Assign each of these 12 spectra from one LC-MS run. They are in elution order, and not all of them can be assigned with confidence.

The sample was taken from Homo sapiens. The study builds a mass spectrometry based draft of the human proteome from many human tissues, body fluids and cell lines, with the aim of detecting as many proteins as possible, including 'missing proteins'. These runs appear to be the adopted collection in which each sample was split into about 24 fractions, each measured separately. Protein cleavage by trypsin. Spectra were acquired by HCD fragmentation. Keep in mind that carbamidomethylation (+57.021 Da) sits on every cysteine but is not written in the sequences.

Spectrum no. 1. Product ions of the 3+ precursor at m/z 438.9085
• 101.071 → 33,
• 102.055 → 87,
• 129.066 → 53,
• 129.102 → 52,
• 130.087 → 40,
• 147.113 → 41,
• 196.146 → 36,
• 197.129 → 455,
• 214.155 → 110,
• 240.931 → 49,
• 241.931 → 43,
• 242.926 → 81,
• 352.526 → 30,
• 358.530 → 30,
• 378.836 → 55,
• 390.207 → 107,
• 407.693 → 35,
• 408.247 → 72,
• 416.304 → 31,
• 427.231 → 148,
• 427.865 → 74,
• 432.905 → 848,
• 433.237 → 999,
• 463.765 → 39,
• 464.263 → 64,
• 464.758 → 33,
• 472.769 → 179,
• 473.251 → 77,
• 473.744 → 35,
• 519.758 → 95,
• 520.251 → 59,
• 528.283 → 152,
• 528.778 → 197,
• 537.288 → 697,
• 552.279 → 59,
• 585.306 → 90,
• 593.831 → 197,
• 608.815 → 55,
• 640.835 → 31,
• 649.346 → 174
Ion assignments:
147.113	y1 +K
416.304	y3 +RL
408.247	y6^2 +RNE
472.769	y7^2 +E
537.288	y8^2 +E
358.530	y8^3
593.831	y9^2 +I
129.102	y1-H2O
130.087	y1-NH3
463.765	y7-H2O^2
528.283	y8-H2O^2
528.778	y8-NH3^2
519.758	b8-NH3^2
101.071	a1
214.155	a2
432.905	prec-H2O^3
433.237	prec-NH3^3
102.055	E immonium
Candidates:
#1 QIEERNERLK | almost certain
Precursor mass error: -1.1 ppm
Intensity explained: 68%

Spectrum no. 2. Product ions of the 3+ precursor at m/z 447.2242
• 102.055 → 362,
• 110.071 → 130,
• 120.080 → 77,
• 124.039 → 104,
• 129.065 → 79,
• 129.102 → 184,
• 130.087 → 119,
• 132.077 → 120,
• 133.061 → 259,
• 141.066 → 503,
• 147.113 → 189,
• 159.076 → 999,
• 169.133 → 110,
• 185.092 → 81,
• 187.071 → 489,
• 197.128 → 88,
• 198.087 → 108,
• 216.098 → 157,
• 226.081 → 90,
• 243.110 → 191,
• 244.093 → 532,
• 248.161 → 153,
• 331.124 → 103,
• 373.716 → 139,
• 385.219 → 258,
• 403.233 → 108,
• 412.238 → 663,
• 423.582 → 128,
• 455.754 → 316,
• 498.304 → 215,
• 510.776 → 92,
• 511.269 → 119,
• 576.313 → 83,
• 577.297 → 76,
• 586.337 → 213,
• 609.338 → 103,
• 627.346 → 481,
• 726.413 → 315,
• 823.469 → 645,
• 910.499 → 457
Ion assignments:
147.113	y1 +K
248.161	y2 +T
385.219	y3 +H
498.304	y4 +L
627.346	y5 +E
726.413	y6 +V
823.469	y7 +P
412.238	y7^2
910.499	y8 +S
455.754	y8^2
187.071	b2 +GE
129.102	y1-H2O
130.087	y1-NH3
609.338	y5-H2O
403.233	y7-H2O^2
510.776	y9-H2O^2
511.269	y9-NH3^2
159.076	a2
169.133	internal PV-CO
185.092	internal SP
197.128	internal PV
198.087	internal QS-H2O
216.098	internal QS
226.081	internal EN-H2O
243.110	internal NQ
244.093	internal EN
576.313	internal PVELH
102.055	E immonium
110.071	H immonium
Candidates:
#1 GENQSPVELHTK with an M+1 precursor | less likely
#2 GEN(+0.98)QSPVELHTK | less likely
#3 GENQ(+0.98)SPVELHTK | less likely

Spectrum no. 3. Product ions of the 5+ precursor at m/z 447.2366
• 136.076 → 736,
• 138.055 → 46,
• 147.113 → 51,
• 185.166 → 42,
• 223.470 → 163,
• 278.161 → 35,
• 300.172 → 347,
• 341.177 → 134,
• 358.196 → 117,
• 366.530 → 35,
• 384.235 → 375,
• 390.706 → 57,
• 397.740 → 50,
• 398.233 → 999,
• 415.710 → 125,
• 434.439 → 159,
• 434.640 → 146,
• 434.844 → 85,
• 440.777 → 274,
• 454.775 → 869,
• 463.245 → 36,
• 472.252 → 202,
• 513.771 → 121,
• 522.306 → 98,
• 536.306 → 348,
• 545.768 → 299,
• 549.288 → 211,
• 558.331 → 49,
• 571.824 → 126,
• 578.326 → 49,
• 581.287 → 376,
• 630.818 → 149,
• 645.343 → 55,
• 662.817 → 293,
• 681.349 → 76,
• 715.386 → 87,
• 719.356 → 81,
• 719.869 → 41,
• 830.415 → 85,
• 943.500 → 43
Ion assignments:
147.113	y1 +K
578.326	y5
715.386	y6 +H
358.196	y6^2
830.415	y7 +D
415.710	y7^2
943.500	y8 +L
472.252	y8^2
545.768	y9^2 +M(+15.99)
581.287	y10^2 +A
662.817	y11^2 +Y
719.356	y12^2 +L
300.172	b5^2
398.233	b7^2 +PV
454.775	b8^2 +L
536.306	b9^2 +Y
571.824	b10^2 +A
645.343	b11^2 +M(+15.99)
463.245	y8-H2O^2
513.771	y9-CH4SO^2
549.288	y10-CH4SO^2
630.818	y11-CH4SO^2
434.439	prec-CH4SO^5
136.076	Y immonium
434.640	prec-CH4SO^5+i
434.844	prec-CH4SO^5+2i
Candidates:
#1 RGRQTPVLYAM(+15.99)LDHSRSTK | almost certain
Precursor mass error: -5.7 ppm
Intensity explained: 81%

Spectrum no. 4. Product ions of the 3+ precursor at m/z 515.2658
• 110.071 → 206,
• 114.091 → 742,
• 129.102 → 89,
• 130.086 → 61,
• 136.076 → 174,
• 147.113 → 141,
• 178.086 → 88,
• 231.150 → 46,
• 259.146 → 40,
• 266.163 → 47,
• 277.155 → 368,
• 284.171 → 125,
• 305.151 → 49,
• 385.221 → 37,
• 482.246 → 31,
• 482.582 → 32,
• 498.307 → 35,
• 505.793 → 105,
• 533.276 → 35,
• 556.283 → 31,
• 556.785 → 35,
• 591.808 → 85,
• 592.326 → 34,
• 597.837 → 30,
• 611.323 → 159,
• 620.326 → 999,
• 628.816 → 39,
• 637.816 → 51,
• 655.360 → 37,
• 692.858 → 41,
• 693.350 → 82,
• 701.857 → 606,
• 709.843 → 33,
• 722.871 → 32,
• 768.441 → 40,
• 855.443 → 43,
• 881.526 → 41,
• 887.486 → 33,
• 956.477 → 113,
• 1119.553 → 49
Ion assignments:
147.113	y1 +K
284.171	y2 +H
385.221	y3 +T
498.307	y4 +L
505.793	y9^2
591.808	y11^2 +GD
620.326	y12^2 +G
701.857	y13^2 +Y
305.151	b2 +(+42.01)-VY
129.102	y1-H2O
130.086	y1-NH3
266.163	y2-H2O
611.323	y12-H2O^2
692.858	y13-H2O^2
693.350	y13-NH3^2
114.091	a1
277.155	a2
110.071	H immonium
136.076	Y immonium
Candidates:
#1 (+42.01)-VYGGDDRIGALTHK | almost certain
Precursor mass error: -2.3 ppm
Intensity explained: 82%

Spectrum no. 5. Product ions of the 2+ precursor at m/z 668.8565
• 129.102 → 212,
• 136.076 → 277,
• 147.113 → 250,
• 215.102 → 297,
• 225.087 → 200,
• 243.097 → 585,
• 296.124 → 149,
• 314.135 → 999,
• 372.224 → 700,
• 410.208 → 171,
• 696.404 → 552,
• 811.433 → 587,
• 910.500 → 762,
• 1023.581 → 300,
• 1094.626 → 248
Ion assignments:
147.113	y1 +K
372.224	y3 +PQ
696.404	y6 +PVQ
811.433	y7 +D
910.500	y8 +V
1023.581	y9 +I
1094.626	y10 +A
243.097	b2 +(+42.01)-EA
314.135	b3 +A
129.102	y1-H2O
225.087	b2-H2O
296.124	b3-H2O
215.102	a2
Candidates:
#1 (+42.01)-EAAIVDPVQPQK | almost certain
Precursor mass error: -3.7 ppm
Intensity explained: 93%

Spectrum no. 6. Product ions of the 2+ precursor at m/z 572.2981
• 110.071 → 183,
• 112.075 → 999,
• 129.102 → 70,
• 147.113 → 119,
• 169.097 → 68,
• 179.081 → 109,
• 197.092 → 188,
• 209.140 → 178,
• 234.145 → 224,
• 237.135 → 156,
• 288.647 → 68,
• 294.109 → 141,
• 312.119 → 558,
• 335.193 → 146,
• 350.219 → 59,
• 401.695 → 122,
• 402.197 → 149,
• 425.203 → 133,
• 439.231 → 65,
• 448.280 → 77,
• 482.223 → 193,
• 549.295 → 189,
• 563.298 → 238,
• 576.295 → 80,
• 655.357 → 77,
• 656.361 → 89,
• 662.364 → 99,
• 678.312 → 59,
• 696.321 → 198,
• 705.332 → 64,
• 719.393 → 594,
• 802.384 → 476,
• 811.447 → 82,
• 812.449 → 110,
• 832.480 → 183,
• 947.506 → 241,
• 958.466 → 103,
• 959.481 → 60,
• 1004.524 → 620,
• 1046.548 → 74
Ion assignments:
147.113	y1 +K
234.145	y2 +S
335.193	y3 +T
448.280	y4 +L
563.298	y5 +D
719.393	y7 +GV
832.480	y8 +L
947.506	y9 +D
1004.524	y10 +G
197.092	b2 +(+42.01)-PG
312.119	b3 +D
425.203	b4 +L
482.223	b5 +G
696.321	b7 +VD
129.102	y1-H2O
179.081	b2-H2O
294.109	b3-H2O
678.312	b7-H2O
112.075	a1
169.097	a2
Candidates:
#1 (+42.01)-PGDLGVDLTSK | almost certain
Precursor mass error: -0.2 ppm
Intensity explained: 67%

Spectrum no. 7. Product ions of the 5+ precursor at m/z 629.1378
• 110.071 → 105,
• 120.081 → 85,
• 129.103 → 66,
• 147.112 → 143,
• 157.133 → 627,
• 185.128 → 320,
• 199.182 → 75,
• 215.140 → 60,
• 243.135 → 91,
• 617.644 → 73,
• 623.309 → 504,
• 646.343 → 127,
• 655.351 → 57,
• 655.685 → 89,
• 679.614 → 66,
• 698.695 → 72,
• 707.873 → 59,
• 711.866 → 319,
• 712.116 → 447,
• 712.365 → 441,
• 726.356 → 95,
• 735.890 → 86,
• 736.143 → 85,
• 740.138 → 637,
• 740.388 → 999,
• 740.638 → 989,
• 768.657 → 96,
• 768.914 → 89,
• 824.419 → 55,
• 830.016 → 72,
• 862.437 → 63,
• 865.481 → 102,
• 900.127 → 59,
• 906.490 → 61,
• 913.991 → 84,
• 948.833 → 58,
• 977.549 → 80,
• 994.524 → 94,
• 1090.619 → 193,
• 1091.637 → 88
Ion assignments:
147.112	y1 +K
865.481	y7
994.524	y8 +E
623.309	y15^3
726.356	y18^3 +PPD
948.833	y24^3
185.128	b2 +AL
977.549	b17^2
129.103	y1-H2O
157.133	a2
110.071	H immonium
Candidates:
#1 ALLEVLGRLPPDTRVYCGHEYTINNLK | highly likely
Precursor mass error: +2.7 ppm
Intensity explained: 28%

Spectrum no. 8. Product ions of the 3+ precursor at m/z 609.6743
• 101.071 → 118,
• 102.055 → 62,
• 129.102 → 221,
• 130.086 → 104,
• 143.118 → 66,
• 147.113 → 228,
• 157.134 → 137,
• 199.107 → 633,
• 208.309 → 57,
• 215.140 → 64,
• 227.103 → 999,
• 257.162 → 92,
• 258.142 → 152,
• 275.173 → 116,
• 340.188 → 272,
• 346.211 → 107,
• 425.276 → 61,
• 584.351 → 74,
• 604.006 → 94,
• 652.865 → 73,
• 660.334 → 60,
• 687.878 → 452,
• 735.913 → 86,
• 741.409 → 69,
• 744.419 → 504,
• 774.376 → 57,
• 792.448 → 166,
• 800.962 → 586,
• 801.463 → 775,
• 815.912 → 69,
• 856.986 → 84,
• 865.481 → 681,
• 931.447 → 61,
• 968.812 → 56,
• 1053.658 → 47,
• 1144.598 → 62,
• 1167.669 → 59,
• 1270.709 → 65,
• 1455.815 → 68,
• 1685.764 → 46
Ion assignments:
147.113	y1 +K
275.173	y2 +Q
346.211	y3 +A
660.334	y6 +AEN
774.376	y7 +N
687.878	y12^2
744.419	y13^2 +L
800.962	y14^2 +L
865.481	y15^2 +E
227.103	b2 +PE
340.188	b3 +L
1053.658	b9
1167.669	b10 +N
584.351	b10^2
741.409	b13^2 +AEN
129.102	y1-H2O
130.086	y1-NH3
257.162	y2-H2O
258.142	y2-NH3
735.913	y13-NH3^2
792.448	y14-NH3^2
199.107	a2
604.006	prec-NH3^3
101.071	Q immonium
102.055	E immonium
801.463	y14^2+i
Candidates:
#1 PELLAIRFLNAENAQK | almost certain
Precursor mass error: -2.2 ppm
Intensity explained: 88%

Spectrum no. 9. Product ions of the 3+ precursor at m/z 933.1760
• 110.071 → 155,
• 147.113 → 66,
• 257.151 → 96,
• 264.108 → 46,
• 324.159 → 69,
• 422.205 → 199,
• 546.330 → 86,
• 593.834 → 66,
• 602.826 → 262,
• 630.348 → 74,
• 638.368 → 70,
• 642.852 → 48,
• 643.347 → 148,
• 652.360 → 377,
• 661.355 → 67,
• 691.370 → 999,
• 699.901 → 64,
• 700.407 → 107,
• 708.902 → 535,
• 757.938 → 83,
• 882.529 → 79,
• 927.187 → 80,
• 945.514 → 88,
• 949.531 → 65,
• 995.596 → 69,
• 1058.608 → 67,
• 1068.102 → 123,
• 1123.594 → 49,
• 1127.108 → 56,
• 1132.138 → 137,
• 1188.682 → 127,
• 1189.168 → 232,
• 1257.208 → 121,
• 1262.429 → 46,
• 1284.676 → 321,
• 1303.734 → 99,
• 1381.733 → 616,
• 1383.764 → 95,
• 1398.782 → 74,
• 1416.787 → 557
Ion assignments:
147.113	y1 +K
546.330	y5
661.355	y6 +D
945.514	y9 +GNL
1284.676	y12 +PEL
642.852	y12^2
1381.733	y13 +P
691.370	y13^2
1068.102	y20^2
1132.138	y21^2 +Q
1188.682	y22^2 +I
1257.208	y23^2 +H
422.205	b3 +(+42.01)-ELH
602.826	b10^2
1303.734	b11 +V
652.360	b11^2
1416.787	b12 +L
708.902	b12^2
643.347	y6-H2O
1123.594	y21-NH3^2
1398.782	b12-H2O
699.901	b12-H2O^2
257.151	a2
927.187	prec-H2O^3
324.159	internal PPE
110.071	H immonium
700.407	b12-H2O^2+i
Candidates:
#1 (+42.01)-ELHIQGNRLTVLPPELGNLDLTGQK | almost certain
Precursor mass error: -2.6 ppm
Intensity explained: 84%

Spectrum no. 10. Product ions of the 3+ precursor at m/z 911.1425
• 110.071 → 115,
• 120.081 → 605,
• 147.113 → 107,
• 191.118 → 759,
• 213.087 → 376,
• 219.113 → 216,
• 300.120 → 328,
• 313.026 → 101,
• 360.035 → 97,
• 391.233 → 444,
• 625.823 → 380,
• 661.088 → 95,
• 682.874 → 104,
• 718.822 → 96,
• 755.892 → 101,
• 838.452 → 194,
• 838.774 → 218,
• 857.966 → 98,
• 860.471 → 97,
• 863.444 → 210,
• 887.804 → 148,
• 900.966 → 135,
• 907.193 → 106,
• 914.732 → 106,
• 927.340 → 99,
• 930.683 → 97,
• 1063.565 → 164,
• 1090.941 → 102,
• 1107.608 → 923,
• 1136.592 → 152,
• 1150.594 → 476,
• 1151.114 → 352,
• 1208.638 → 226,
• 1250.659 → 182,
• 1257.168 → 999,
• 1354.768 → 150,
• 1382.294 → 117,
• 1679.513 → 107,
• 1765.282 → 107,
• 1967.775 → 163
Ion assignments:
147.113	y1 +K
391.233	y3 +PF
863.444	y7
1063.565	y9 +SL
1150.594	y10 +S
1107.608	y20^2
1151.114	y21^2 +S
1208.638	y22^2 +D
1257.168	y23^2 +P
219.113	b2 +AF
191.118	a2
213.087	internal PD
300.120	internal PDS
120.081	F immonium
Candidates:
#1 AFPDSPGLNRTVVNISSLCALQPFK | highly likely
Precursor mass error: -3.9 ppm
Intensity explained: 64%

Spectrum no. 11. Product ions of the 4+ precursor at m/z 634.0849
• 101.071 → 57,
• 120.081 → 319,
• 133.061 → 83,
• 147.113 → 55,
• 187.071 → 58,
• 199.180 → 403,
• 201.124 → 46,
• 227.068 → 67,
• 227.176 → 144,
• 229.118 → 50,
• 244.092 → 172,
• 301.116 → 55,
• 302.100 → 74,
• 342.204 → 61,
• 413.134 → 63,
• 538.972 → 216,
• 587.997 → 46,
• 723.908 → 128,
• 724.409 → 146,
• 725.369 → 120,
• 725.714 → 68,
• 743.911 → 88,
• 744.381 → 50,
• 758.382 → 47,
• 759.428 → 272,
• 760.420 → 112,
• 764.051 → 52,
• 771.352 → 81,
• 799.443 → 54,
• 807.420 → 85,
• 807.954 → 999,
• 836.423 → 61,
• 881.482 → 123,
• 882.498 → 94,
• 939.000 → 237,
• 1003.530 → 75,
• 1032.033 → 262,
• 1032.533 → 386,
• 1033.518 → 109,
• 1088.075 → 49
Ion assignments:
147.113	y1 +K
723.908	y12^2
759.428	y13^2 +A
807.954	y14^2 +P
538.972	y14^3
881.482	y15^2 +F
587.997	y15^3
939.000	y16^2 +D
1003.530	y17^2 +E
1032.033	y18^2 +G
227.176	b2 +IL
342.204	b3 +D
771.352	b7
799.443	y14-NH3^2
199.180	a2
187.071	internal GE
201.124	internal LD-CO
229.118	internal LD
244.092	internal DQ
301.116	internal DQG
302.100	internal GED
101.071	Q immonium
120.081	F immonium
724.409	y12^2+i
1032.533	y18^2+i
Candidates:
#1 ILDQGEDFPASEMTRIARLIEK with an M+1 precursor | highly likely
Intensity explained: 80%

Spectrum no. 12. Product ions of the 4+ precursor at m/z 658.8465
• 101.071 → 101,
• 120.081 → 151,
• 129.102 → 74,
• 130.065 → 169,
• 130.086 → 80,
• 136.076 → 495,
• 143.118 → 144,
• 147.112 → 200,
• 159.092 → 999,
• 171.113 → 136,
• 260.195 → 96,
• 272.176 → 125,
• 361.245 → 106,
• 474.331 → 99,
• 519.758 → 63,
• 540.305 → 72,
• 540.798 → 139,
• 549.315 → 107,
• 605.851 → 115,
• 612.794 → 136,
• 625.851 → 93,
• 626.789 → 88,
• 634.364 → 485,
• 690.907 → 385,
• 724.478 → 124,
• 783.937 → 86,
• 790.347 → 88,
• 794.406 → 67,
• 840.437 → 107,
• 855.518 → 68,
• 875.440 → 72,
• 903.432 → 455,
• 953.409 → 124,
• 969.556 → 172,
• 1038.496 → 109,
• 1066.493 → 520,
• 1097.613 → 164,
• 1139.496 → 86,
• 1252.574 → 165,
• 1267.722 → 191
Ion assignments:
147.112	y1 +K
260.195	y2 +L
361.245	y3 +T
474.331	y4 +L
724.478	y6 +HL
855.518	y7 +M
969.556	y8 +N
1097.613	y9 +Q
549.315	y9^2
605.851	y10^2 +L
1267.722	y11 +G
634.364	y11^2
690.907	y12^2 +L
783.937	y13^2 +W
840.437	y22^3
171.113	b2 +LG
903.432	b9
1066.493	b10 +Y
1252.574	b11 +W
626.789	b11^2
129.102	y1-H2O
130.086	y1-NH3
540.305	y9-H2O^2
540.798	y9-NH3^2
625.851	y11-NH3^2
143.118	a2
875.440	a9
1038.496	a10
101.071	Q immonium
120.081	F immonium
136.076	Y immonium
159.092	W immonium
Candidates:
#1 LGFGRADGEYWLGLQNMHLLTLK | almost certain
Precursor mass error: -2.4 ppm
Intensity explained: 88%